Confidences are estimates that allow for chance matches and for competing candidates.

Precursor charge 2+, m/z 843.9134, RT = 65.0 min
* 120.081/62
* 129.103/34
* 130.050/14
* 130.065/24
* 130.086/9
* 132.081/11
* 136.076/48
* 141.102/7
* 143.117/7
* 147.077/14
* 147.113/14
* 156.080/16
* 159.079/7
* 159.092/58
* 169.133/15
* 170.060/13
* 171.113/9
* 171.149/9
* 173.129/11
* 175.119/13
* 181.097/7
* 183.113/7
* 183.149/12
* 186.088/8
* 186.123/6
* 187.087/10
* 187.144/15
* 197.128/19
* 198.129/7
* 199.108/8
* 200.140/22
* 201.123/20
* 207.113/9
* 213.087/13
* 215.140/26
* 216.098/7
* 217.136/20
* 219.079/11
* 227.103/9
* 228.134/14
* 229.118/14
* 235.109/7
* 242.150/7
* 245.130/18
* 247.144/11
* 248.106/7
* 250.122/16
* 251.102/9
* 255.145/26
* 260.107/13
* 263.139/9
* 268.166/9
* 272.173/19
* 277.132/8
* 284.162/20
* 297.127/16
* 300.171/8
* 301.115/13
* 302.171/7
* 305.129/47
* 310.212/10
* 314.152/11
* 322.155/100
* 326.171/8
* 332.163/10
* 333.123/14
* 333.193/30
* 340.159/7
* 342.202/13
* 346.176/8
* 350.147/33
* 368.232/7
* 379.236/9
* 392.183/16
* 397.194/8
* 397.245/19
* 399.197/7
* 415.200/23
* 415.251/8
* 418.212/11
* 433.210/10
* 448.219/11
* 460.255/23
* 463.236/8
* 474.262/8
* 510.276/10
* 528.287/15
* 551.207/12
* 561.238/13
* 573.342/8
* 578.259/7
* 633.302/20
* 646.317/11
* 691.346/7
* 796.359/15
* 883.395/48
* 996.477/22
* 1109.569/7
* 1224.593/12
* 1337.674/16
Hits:
  WYLDLISYGQDWK (high)
Modifications: none; Molecular formula: C82H111N17O22; Precursor error: +1.9 ppm; Matched intensity: 35%; Bonds covered: 10 of 12; From protein: Beta-hexosaminidase subunit beta (Hexb, P20060); Precursor neutral mass: 1685.812 Da; Cleavage: one end was not made by the enzyme; Order not fixed by the main ion series: W1-Y2, G9-Q10
What each peak is:
y1-H2O+: 129.103
y1-NH3+: 130.086
Imm-Y: 136.076
y1+: 147.113
Imm-W: 159.092
internal GQD: 301.115
a2+: 322.155
y2+: 333.193
internal LDL: 342.202
b2+: 350.147
internal YLD: 392.183
y3+: 448.219
b3+: 463.236
b4+: 578.259
y5+: 633.302
b5+: 691.346
y6+: 796.359
y7+: 883.395
y8+: 996.477
y9+: 1109.569
y10+: 1224.593
y11+: 1337.674

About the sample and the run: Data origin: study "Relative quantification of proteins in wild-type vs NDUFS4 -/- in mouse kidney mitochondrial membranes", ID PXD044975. Biological source: Mus musculus. The sample: material: kidney mitochondrial membranes; genotype: wild type; health: healthy; time: age 4-5 weeks. Enzyme used for proteolysis: trypsin. Instrument and fragmentation method: Q Exactive HF, HCD.